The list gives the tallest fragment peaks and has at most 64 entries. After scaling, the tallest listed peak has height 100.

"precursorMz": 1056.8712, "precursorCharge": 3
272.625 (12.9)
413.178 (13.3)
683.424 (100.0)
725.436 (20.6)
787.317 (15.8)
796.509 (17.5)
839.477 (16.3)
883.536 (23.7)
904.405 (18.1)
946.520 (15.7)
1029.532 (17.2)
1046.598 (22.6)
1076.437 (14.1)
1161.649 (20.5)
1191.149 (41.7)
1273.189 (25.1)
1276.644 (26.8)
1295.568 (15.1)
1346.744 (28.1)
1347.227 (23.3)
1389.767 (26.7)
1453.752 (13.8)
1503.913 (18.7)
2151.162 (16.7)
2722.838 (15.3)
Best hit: M[Oxidation]GGSGAFYPLNPKVDDILDDYSIPLGQIR isolated at M+1 [0.90]
Chemical formula: C142H219N35O45S
Calculated monoisotopic mass: 3166.5645 Da
Intensity explained: 56%
Bond coverage: 9 of 28
Measured neutral mass: 3167.592 Da (M+1 peak)
Order taken from the database: M1-G3, S4-Y8, P9-I17, P24-R29
Ions assigned: 413.178: b6-CH4SO, 683.424: y6, 787.317: b8, 796.509: y7, 883.536: y8, 1046.598: y9, 1161.649: y10, 1191.149: y21²⁺, 1276.644: y11, 1389.767: y12, 1453.752: y26²⁺

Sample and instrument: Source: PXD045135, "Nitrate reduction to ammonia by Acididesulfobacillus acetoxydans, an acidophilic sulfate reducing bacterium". The sample was taken from Acididesulfobacillus acetoxydans. Experimental condition: strain: DSM 29876; material: cells; medium: anoxic basal medium with glycerol and yeast extract; time: mid-exponential phase; treatment: sulfate as electron acceptor (20 mM sulfate). The digest was prepared with trypsin. Spectra were acquired by HCD fragmentation; the instrument was Orbitrap Exploris 480.